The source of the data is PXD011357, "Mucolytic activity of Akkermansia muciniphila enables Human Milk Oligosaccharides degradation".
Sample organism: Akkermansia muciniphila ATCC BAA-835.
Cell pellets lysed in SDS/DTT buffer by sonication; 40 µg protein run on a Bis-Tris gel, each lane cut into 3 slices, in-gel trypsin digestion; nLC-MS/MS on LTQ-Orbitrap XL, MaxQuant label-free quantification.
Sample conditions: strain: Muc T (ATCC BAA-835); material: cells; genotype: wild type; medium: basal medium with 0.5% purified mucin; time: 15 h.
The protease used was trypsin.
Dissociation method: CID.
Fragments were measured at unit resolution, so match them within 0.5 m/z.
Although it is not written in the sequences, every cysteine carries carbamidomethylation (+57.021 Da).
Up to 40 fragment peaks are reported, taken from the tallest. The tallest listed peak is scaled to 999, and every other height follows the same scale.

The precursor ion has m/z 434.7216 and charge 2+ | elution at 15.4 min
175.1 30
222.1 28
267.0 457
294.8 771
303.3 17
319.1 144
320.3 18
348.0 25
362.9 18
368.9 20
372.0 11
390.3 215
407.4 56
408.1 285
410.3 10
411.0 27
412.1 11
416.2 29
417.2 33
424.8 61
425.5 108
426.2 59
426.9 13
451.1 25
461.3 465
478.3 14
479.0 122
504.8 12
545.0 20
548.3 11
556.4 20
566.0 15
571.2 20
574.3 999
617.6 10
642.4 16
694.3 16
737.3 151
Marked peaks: 175.1 is y1 | 222.1 is y4-H2O++ | 267.0 is a2 | 294.8 is b2 | 390.3 is y3 or b3-H2O | 408.1 is b3 | 425.5 is precursor-H2O++ | 461.3 is y4 | 479.0 is b4 | 556.4 is y5-H2O | 574.3 is y5 | 737.3 is y6
Rank 1: MYLASQR
Match probability: 0.99
Elemental formula: C37H61N11O11S
Explained intensity: 84%
Cleavages seen: 5 of 6
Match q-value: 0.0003
Source protein: Transcriptional regulator, DeoR family (Amuc_0468, B2UNT6)
Protein's organism: Akkermansia muciniphila
Observed mass: 867.429 Da